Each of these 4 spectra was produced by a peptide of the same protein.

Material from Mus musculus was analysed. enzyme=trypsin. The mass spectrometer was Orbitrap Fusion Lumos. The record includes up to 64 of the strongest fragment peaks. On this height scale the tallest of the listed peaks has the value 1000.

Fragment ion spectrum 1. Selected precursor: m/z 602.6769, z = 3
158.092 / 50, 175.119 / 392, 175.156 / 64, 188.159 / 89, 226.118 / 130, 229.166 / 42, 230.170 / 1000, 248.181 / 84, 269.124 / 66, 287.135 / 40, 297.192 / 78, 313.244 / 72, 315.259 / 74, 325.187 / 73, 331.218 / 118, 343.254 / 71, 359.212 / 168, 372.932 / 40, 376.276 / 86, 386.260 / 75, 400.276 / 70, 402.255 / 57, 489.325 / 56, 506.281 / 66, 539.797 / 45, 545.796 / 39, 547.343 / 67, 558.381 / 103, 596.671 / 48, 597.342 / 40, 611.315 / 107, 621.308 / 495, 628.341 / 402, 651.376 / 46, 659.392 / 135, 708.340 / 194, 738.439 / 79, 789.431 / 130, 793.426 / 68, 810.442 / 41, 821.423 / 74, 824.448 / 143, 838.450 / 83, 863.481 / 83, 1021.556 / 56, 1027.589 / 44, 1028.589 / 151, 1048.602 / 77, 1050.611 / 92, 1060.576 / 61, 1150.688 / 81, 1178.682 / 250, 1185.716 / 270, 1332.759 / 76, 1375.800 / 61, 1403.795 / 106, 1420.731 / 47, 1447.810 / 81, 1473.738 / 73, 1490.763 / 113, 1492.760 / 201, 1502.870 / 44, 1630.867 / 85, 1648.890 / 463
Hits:
1. (+229.16)-EFN(+0.98)SIK(+229.16)PGAVER - 0.99
Fragment ions:
m/z 158.09: y1-NH3
m/z 175.12: y1
m/z 226.12: internal-PGA
m/z 230.17: whole tag
m/z 287.14: y2-NH3
m/z 325.19: internal-PGAV
m/z 331.22: a1
m/z 359.21: b1
m/z 506.28: b2
m/z 558.38: internal-SIK(+229.16)
m/z 596.67: precursor-H2O+++
m/z 611.32: y6-NH3
m/z 621.31: b3
m/z 628.34: y6
m/z 708.34: b4
m/z 793.43: a5
m/z 821.42: b5
m/z 1150.69: a6
m/z 1178.68: b6
m/z 1185.72: y9
m/z 1332.76: b8
m/z 1375.80: a9
m/z 1403.80: b9
m/z 1447.81: y11
m/z 1502.87: b10

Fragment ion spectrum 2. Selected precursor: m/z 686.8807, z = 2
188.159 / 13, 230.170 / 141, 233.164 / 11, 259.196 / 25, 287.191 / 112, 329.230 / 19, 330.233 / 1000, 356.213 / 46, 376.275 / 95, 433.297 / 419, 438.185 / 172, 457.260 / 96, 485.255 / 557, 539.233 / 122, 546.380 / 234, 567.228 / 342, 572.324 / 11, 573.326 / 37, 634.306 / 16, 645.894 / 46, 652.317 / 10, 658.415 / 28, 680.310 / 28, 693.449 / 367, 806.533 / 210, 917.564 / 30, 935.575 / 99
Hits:
1. (+229.16)-GC(+47.98)EIFIGK(+229.16) - 0.90
Fragment ions:
m/z 230.17: whole tag
m/z 259.20: a1
m/z 287.19: b1
m/z 376.28: y1
m/z 433.30: y2
m/z 438.19: b2
m/z 539.23: a3
m/z 546.38: y3
m/z 567.23: b3
m/z 652.32: a4
m/z 680.31: b4
m/z 693.45: y4
m/z 806.53: y5
m/z 917.56: y6-H2O
m/z 935.58: y6

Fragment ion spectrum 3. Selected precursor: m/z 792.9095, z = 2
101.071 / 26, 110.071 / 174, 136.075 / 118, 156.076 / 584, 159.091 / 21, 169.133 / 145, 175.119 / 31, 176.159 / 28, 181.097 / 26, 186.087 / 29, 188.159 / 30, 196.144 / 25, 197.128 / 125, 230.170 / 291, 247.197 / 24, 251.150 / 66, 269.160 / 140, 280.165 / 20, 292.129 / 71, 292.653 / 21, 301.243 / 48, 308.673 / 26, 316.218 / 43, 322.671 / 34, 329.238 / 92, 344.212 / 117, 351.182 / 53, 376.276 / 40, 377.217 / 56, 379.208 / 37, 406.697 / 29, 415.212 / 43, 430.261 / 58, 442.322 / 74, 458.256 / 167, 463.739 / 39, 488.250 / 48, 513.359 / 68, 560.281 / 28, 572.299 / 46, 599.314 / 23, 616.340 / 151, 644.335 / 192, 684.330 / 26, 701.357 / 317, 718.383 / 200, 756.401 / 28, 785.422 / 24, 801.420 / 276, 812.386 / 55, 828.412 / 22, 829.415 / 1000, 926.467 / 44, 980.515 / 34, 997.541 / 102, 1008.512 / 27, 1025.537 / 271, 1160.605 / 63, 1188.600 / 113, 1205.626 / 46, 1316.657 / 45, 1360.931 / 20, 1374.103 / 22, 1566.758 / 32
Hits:
1. (+229.16)-NNWGQPVYQLH - 0.99
Fragment ions:
m/z 101.07: imm(Q)
m/z 110.07: imm(H)
m/z 136.08: imm(Y)
m/z 156.08: y1
m/z 159.09: imm(W)
m/z 169.13: internal-PV-CO
m/z 186.09: internal-GQ
m/z 197.13: internal-PV
m/z 230.17: whole tag
m/z 251.15: y2-H2O
m/z 269.16: y2
m/z 292.13: internal-YQ
m/z 316.22: a1
m/z 344.21: b1
m/z 379.21: y3-H2O
m/z 430.26: a2
m/z 458.26: b2
m/z 488.25: internal-QPVY
m/z 560.28: y4
m/z 616.34: a3
m/z 644.34: b3
m/z 684.33: b4-NH3
m/z 701.36: b4
m/z 756.40: y6
m/z 801.42: a5
m/z 812.39: b5-NH3
m/z 829.42: b5
m/z 926.47: b6
m/z 997.54: a7
m/z 1008.51: b7-NH3
m/z 1025.54: b7
m/z 1160.61: a8
m/z 1188.60: b8
m/z 1316.66: b9

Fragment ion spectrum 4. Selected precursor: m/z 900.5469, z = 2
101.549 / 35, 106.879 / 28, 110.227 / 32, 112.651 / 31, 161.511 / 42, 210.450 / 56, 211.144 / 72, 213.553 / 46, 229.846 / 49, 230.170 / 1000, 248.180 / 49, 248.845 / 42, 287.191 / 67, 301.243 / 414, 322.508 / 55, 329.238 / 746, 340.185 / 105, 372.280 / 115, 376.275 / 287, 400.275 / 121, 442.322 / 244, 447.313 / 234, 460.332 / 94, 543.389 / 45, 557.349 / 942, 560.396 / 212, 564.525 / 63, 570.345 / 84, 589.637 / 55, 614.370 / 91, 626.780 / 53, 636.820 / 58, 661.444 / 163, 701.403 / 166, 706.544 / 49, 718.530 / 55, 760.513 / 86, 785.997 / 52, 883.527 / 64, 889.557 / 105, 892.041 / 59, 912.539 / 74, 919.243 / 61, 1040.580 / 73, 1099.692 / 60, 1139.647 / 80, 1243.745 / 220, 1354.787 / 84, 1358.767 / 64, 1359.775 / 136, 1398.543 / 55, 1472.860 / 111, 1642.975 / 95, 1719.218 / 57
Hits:
1. (+229.16)-VLDGSPIEVTLAK(+229.16) - 0.99
Fragment ions:
m/z 211.14: internal-PI
m/z 230.17: whole tag
m/z 301.24: a1
m/z 329.24: b1
m/z 340.19: internal-PIE
m/z 376.28: y1
m/z 442.32: b2
m/z 447.31: y2
m/z 557.35: b3
m/z 560.40: y3
m/z 614.37: b4
m/z 661.44: y4
m/z 701.40: b5
m/z 760.51: y5
m/z 889.56: y6
m/z 892.04: precursor-NH3++
m/z 1040.58: b8
m/z 1099.69: y8
m/z 1139.65: b9
m/z 1243.75: y10
m/z 1358.77: y11

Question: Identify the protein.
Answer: APOBEC1 complementation factor (A1cf, Q5YD48).

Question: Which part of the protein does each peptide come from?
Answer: GCEIFIGK (55-62), EFNSIKPGAVER (250-261), VLDGSPIEVTLAK (290-302), NNWGQPVYQLH (458-468).

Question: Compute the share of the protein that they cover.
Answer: Coverage: 44 of 595 residues, 7%.